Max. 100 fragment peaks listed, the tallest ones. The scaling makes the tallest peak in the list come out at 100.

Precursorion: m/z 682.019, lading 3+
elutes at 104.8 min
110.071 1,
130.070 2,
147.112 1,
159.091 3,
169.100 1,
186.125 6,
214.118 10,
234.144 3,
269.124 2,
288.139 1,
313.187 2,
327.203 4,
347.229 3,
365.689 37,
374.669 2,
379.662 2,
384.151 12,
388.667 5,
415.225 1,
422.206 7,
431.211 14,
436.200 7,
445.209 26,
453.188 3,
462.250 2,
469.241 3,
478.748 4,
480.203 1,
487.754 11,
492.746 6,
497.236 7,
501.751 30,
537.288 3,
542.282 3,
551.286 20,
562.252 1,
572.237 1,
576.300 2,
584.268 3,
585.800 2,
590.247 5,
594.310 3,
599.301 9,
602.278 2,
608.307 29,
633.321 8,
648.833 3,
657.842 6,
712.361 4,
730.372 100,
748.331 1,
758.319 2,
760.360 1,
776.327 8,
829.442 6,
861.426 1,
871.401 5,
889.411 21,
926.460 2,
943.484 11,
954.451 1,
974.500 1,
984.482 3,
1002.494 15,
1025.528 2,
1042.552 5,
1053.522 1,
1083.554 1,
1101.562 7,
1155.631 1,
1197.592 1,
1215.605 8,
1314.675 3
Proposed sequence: EWHHWLIVNVPGNDISK
Estimated confidence: almost certain
Calculated monoisotopic mass: 2043.0326 Da
Intensity explained: 88%
Cleavages seen: 13 of 16
Order not fixed by the main ion series: E1-H3, N13-D14
Peak assignments: 147.112 -> y1 +K; 234.144 -> y2 +S; 347.229 -> y3 +I; 576.300 -> y5 +ND; 633.321 -> y6 +G; 730.372 -> y7 +P; 365.689 -> y7++; 829.442 -> y8 +V; 415.225 -> y8++; 943.484 -> y9 +N; 1042.552 -> y10 +V; 1155.631 -> y11 +I; 453.188 -> b3 +EWH; 590.247 -> b4 +H; 776.327 -> b5 +W; 388.667 -> b5++; 889.411 -> b6 +L; 445.209 -> b6++; 1002.494 -> b7 +I; 501.751 -> b7++; 1101.562 -> b8 +V; 551.286 -> b8++; 1215.605 -> b9 +N; 608.307 -> b9++; 1314.675 -> b10 +V; 657.842 -> b10++; 712.361 -> y7-H2O; 926.460 -> y9-NH3; 1025.528 -> y10-NH3; 572.237 -> b4-H2O; 758.319 -> b5-H2O; 379.662 -> b5-H2O++; 871.401 -> b6-H2O; 436.200 -> b6-H2O++; 984.482 -> b7-H2O; 492.746 -> b7-H2O++; 1083.554 -> b8-H2O; 542.282 -> b8-H2O++; 1197.592 -> b9-H2O; 599.301 -> b9-H2O++; 648.833 -> b10-H2O++; 562.252 -> a4; 748.331 -> a5; 974.500 -> a7; 186.125 -> int(VN-CO); 214.118 -> int(VN); 269.124 -> int(PGN); 313.187 -> int(VNV); 327.203 -> int(IVN); 384.151 -> int(PGND); 497.236 -> int(PGNDI); 584.268 -> int(PGNDIS); 110.071 -> H immonium; 159.091 -> W immonium

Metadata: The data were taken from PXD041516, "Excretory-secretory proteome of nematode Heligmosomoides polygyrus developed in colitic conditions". This one is from Heligmosomoides polygyrus bakeri. Sample conditions: material: excretory-secretory products; time: L4 stage (6 days post infection). Proteins were digested with trypsin. What were the spectra measured on? LTQ Orbitrap Elite.